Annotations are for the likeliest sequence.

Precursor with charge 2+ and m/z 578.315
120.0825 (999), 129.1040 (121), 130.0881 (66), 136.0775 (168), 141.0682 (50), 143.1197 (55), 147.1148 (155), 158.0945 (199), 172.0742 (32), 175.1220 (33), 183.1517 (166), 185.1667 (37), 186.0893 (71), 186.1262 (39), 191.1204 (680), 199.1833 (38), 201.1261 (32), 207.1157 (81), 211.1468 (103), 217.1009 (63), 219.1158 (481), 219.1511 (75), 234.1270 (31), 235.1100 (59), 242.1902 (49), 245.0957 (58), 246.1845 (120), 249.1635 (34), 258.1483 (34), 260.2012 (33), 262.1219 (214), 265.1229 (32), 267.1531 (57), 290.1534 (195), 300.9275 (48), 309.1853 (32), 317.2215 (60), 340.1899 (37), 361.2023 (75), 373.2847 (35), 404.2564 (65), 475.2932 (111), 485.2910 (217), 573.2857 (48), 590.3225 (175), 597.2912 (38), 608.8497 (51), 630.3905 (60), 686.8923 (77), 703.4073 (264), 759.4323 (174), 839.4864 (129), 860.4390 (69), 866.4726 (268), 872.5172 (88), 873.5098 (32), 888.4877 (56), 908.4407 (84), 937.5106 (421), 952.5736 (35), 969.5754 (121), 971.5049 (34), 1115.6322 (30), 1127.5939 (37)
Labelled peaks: 147.11 y1 +K; 260.20 y2 +I; 317.22 y3 +G; 404.26 y4 +S; 475.29 y5 +A; 590.32 y6 +D; 703.41 y7 +L; 866.47 y8 +Y; 937.51 y9 +A; 219.12 b2 +AF; 290.15 b3 +A; 129.10 y1-H2O; 130.09 y1-NH3; 242.19 y2-H2O; 191.12 a2; 207.12 internal AY-CO; 235.11 internal AY; 258.15 internal SGI; 120.08 F immonium; 136.08 Y immonium
Call: AFAYLDASGIK
Conf.: 99%
Alternatives: none in contention
Mods: none
Molecular formula: C54H82N12O16
Calculated mass: 1154.5972 Da
Neutral mass: 1154.615 Da
Specificity: one end was not made by the enzyme

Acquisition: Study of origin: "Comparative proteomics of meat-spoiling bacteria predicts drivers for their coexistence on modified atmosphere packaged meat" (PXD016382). Sample details: material: bacterial cells; medium: meat simulation medium; time: exponential growth phase. Protein cleavage by trypsin. MS instrument: Q Exactive HF-X | fragmentation: HCD.